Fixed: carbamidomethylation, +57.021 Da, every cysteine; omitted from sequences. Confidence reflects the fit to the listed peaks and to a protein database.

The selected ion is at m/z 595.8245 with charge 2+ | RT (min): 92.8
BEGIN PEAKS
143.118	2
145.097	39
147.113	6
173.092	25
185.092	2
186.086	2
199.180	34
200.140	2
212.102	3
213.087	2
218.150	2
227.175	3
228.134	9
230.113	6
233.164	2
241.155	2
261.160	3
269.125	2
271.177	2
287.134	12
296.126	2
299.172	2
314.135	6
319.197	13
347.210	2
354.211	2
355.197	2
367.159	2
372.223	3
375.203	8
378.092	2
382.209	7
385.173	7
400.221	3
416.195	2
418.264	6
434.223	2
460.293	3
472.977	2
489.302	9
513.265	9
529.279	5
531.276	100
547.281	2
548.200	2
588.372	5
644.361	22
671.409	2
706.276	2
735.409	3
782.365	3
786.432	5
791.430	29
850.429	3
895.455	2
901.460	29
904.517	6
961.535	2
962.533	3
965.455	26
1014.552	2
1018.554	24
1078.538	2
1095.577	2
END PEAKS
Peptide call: TAGGLFIPDTAK - 99%
Elemental formula: C54H87N13O17 | Cleavages seen: 10 of 11 | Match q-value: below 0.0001 | Protein match: Co-chaperonin GroES (groES, A0A1Z3NDR4) | Protein's organism: Bdellovibrio bacteriovorus
Peak identities: 145.097 -> a2 | 147.113 -> y1 | 173.092 -> b2 | 185.092 -> internal-PD-CO | 186.086 -> internal-AGG | 200.140 -> y2-H2O | 212.102 -> b3-H2O | 213.087 -> internal-PD | 218.150 -> y2 | 228.134 -> internal-GGL | 230.113 -> b3 | 233.164 -> internal-LF-CO | 261.160 -> internal-LF | 269.125 -> b4-H2O | 287.134 -> b4 | 296.126 -> internal-PDT-H2O | 299.172 -> internal-AGGL | 314.135 -> internal-PDT | 319.197 -> y3 | 372.223 -> a5 | 375.203 -> internal-GGLF | 382.209 -> b5-H2O | 385.173 -> internal-PDTA | 400.221 -> b5 | 434.223 -> y4 | 513.265 -> y5-H2O | 529.279 -> b6-H2O | 531.276 -> y5 | 644.361 -> y6 | 791.430 -> y7 | 904.517 -> y8 | 961.535 -> y9 | 962.533 -> y9 isotope | 1018.554 -> y10

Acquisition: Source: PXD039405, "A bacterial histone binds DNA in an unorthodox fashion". Recorded for this sample: organism: Bdellovibrio bacteriovorus; material: cells; extract: whole cell extract; method: Q Exactive, HCD, 120 min gradient. The peptides come from proteins digested with trypsin. The fragments were produced by HCD.